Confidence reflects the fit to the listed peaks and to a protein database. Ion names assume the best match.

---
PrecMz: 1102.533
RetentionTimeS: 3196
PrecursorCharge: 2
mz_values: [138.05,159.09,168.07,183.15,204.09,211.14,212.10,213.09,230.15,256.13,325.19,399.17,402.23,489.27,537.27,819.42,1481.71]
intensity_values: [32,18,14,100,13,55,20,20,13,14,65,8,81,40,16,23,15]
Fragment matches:
| m/z | ion |
|---|---|
| 183.15 | a2 |
| 402.23 | y4 |
| 325.19 | b3 |
| 211.14 | b2 |
| 489.27 | y5 |
| 819.42 | y9 |
| 213.09 | PD internal |
| 212.10 | NP internal |
| 159.09 | imm W |
| 537.27 | b5 |
| 1481.71 | y15 |
| 256.13 | PGT internal |
| 230.15 | y2-H2O |
| 399.17 | PDW internal |
Matches:
* PINPDWGTFEEVSGSVSPGTK (0.90)
Formula: C98H146N24O34
Theoretical neutral mass: 2203.0433 Da
Share of listed intensity explained: 89%
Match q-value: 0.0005
Neutral mass: 2203.051 Da

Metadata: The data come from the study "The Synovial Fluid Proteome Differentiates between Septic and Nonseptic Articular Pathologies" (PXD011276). The sample was taken from Equus caballus. Experimental condition: material: synovial fluid; health: healthy; collection: post mortem, abattoir; extract: ProteoMiner low-abundance protein enrichment, on-bead tryptic digest. The peptides result from digestion with trypsin. Source instrument: Q Exactive.